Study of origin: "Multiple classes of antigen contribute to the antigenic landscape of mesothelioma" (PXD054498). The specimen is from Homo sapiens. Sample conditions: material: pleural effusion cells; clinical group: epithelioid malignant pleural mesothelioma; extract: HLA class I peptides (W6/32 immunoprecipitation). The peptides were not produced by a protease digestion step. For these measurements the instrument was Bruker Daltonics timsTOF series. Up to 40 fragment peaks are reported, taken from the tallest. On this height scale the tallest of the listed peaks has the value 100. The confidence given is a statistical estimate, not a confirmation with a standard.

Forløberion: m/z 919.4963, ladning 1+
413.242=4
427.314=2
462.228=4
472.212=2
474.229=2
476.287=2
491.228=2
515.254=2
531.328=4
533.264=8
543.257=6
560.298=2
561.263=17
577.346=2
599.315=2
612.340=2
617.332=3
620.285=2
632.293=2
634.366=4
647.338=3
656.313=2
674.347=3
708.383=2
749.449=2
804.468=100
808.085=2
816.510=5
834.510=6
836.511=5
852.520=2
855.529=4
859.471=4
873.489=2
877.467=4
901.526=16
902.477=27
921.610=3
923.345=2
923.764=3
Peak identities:
472.212 → b5-H2O
533.264 → a6
543.257 → b6-H2O
561.263 → b6
577.346 → y5
617.332 → y6-NH3
634.366 → y6
674.347 → b7
804.468 → y8
Sequence: DGIGFAIAR
Match probability: 0.99
Modified residues: none | Precursor error: -3.6 ppm | Matched intensity: 54% | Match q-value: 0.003 | Precursor neutral mass: 918.489 Da